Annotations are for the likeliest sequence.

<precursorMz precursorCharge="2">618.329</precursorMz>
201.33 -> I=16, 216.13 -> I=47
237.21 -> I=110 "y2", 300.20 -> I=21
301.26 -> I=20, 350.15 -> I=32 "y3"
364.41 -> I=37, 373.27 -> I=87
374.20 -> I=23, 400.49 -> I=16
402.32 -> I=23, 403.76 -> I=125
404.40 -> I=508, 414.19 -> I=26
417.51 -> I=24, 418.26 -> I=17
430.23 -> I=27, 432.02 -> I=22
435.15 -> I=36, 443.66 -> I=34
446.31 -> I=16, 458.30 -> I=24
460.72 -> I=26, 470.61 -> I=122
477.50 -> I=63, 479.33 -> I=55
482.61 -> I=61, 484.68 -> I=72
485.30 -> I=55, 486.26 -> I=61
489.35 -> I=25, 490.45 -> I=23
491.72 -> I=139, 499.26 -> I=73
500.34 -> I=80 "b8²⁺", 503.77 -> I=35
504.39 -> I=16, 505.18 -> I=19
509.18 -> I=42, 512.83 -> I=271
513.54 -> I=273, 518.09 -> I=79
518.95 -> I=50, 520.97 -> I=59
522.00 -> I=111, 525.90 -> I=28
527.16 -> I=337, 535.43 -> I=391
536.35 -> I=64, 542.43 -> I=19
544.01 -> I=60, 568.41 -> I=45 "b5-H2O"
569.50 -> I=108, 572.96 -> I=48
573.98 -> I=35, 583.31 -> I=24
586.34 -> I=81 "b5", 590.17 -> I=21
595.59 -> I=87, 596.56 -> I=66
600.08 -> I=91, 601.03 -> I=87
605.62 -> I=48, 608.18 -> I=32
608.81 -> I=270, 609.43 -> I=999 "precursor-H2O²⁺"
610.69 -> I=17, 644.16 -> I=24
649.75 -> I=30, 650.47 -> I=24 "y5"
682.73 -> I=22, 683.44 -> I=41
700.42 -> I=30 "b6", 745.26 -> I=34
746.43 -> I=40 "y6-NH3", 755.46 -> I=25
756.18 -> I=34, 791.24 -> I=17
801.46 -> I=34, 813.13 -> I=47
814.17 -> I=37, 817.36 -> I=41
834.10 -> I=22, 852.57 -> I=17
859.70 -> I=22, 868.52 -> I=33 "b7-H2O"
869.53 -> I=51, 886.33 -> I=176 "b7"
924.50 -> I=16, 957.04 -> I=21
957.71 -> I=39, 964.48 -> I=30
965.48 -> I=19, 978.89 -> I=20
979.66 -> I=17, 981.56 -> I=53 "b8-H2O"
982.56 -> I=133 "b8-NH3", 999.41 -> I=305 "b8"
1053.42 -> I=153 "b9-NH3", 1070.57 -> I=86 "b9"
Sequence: QKTDINWIAF
Estimated confidence: 99%
Competing matches: none
Monoisotopic mass: 1234.6346 Da; Bonds covered: 5 of 9; From protein: Clostridial hydrophobic W (FXB42_06730, A0A5D0WQQ7); Location: 312-321; Neutral mass: 1234.643 Da; Order taken from the database: Q1-I5

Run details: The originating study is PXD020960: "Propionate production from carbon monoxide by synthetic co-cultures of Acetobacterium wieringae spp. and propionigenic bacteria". Organisms in this study: Acetobacterium wieringae and Anaerotignum neopropionicum DSM 3847. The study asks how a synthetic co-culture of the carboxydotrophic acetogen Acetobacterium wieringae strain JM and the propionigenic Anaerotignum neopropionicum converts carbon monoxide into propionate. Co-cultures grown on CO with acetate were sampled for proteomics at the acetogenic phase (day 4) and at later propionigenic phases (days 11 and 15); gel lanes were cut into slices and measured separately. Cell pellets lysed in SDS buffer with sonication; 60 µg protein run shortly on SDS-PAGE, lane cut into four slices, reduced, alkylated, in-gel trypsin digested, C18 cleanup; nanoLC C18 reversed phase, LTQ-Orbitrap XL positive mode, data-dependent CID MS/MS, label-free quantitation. Recorded for this sample: strain: Acetobacterium wieringae strain JM + Anaerotignum neopropionicum DSM 3847; material: cell pellet; treatment: carbon monoxide with 20 mM acetate; medium: basal medium with 1 mM formate, 0.1 g/L yeast extract, 20 mM acetate, CO/N2/CO2 (50:30:20) headspace; time: day 15; extract: SDS lysate, in-gel trypsin digest; fraction: gel slice 3. The digesting enzyme was trypsin. Note that fragmentation was by CID. Low-resolution MS/MS; allow 0.5 m/z on fragment masses.